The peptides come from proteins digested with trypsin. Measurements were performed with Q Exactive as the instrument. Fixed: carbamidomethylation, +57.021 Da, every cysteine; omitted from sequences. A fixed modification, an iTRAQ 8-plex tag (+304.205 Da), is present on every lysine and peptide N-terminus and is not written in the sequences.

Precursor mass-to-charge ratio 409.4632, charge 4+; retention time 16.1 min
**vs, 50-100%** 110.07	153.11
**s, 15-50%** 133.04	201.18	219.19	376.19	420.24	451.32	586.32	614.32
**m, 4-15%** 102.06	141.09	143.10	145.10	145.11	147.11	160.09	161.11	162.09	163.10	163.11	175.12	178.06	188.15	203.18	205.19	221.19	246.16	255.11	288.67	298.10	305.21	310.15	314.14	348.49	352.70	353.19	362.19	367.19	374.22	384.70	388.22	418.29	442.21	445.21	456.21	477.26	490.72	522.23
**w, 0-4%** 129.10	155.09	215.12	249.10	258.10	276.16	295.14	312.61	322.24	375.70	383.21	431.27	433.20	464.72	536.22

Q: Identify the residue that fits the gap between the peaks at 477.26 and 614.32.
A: Taking the difference yields 137.06, in agreement with histidine (H), residue mass 137.06.

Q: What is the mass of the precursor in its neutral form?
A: Neutral mass: 1633.824 Da; formula: (m/z − 1.00728) × 4.

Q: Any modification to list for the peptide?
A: None.

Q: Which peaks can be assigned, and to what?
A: 451.32 [y1+ +K], 420.24 [b1+ +D], 477.26 [b2+ +G], 614.32 [b3+ +H], 376.19 [b4++ +H], 456.21 [b5++ +C], 536.22 [b6++ +C], 367.19 [b4-H2O++], 586.32 [a3+], 110.07 [imm. H], 133.04 [imm. C(cam)], 305.21 [tag ion]

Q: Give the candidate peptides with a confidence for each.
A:
- DGHHCCLK - very strong, 99%

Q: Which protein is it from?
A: Four and a half LIM domains protein 1 (FHL1, Q13642), residues 23 to 30.

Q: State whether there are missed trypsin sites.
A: Missed sites: 0.